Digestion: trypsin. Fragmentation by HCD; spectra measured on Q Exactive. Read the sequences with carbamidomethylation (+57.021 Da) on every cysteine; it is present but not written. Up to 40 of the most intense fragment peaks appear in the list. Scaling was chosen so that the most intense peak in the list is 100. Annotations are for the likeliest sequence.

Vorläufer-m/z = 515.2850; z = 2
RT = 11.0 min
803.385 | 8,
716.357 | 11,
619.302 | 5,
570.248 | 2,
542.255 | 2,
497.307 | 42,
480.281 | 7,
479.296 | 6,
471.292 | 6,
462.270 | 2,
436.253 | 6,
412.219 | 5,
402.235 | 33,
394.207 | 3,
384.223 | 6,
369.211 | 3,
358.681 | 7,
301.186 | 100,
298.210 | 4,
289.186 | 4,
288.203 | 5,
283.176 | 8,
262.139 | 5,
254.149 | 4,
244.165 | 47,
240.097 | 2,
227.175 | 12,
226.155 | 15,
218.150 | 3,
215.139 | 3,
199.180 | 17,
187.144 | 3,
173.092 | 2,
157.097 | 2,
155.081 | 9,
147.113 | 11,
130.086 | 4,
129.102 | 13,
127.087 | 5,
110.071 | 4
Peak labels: y1 = 147.113, y2 = 262.139, y6 = 619.302, y7 = 716.357, y7 2+ = 358.681, y8 = 803.385, b2 = 227.175, y1-H2O = 129.102, y1-NH3 = 130.086, a2 = 199.180
ID: LLSPGGKDDK (99%)
PTMs: none
Theoretical neutral mass: 1028.5502 Da
Error: +5.1 ppm
Bonds covered: 5 of 9
Measured neutral mass: 1028.555 Da